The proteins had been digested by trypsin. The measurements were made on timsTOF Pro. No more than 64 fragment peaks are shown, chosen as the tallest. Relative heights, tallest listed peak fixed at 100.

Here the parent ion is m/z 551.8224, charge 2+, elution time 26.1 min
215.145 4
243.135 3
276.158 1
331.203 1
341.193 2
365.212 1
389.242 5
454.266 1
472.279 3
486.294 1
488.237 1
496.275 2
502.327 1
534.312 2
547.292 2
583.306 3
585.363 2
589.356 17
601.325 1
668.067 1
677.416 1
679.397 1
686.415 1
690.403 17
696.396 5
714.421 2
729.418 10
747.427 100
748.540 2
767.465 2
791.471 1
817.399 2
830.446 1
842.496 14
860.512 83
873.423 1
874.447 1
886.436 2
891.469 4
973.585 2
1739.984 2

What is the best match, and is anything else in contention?
EIIGTSIIEK (secure)

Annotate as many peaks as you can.
mz,ion
276.16,y2
389.24,y3
502.33,y4
589.36,y5
690.40,y6
747.43,y7
860.51,y8
973.59,y9
243.14,b2
601.33,b6
729.42,y7-H2O
365.21,y7-H2O²⁺
842.50,y8-H2O
496.28,b5-H2O
583.31,b6-H2O
696.40,b7-H2O

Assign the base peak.
The identity of the m/z 747.427 peak is y7: the last 7 residues (GTSIIEK), charge 1+.

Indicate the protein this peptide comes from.
Calcium-transporting ATPase (AM587_10007130, A0A0W8DZR8), residues 573 to 582 (other genes whose proteins hold it: 2).

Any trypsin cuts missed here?
The peptide contains none.

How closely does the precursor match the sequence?
Compared with the calculated m/z (551.8213), the error amounts to +1.9 ppm.